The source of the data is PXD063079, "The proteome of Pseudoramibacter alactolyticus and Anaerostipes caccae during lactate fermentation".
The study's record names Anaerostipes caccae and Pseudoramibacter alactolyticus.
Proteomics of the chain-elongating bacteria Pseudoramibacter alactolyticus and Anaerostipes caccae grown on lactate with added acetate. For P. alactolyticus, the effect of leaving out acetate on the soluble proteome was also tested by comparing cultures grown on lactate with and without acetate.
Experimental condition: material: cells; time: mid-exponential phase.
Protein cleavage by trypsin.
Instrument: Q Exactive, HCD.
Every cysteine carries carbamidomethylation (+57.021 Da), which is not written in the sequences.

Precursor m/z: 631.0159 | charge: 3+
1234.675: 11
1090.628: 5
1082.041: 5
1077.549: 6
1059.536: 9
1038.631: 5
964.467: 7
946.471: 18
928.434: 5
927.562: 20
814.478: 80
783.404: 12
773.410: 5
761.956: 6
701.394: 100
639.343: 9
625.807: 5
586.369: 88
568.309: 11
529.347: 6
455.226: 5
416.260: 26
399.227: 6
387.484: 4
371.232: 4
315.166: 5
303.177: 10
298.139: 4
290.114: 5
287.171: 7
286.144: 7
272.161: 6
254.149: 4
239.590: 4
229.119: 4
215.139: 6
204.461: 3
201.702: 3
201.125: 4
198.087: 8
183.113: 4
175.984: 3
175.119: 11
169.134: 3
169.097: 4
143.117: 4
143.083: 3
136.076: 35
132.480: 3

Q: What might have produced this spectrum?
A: ASGVGTIAGSYILDGIIQR - firm, 99%

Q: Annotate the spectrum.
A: immonium Y at 136.076; y1 at 175.119; b3-H2O at 198.087; internal LD-CO at 201.125; internal TI at 215.139; internal LD at 229.119; internal GTI-H2O at 254.149; internal GTI at 272.161; a4 at 287.171; y2 at 303.177; b4 at 315.166; y7-NH3(2+) at 399.227; y3 at 416.260; b6-H2O at 455.226; y4 at 529.347; b7-H2O at 568.309; y5 at 586.369; b8-H2O at 639.343; y6 at 701.394; b10-H2O at 783.404; y7 at 814.478; y8 at 927.562; b11-H2O at 946.471; b11 at 964.467; b12-H2O at 1059.536; b12 at 1077.549; y9 at 1090.628; y11 at 1234.675

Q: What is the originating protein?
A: Translation initiation factor IF-2 (infB, B0MD24, Anaerostipes caccae), residues 707 to 725.

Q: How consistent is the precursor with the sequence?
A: From the calculated m/z, 631.0143, an error of +2.5 ppm follows.

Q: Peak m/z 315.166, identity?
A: At m/z 315.166: b4, corresponding to the first 4 residues (ASGV), charge 1+.

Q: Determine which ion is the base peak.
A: The m/z 701.394 peak is y6, meaning the last 6 residues (DGIIQR), charge 1+.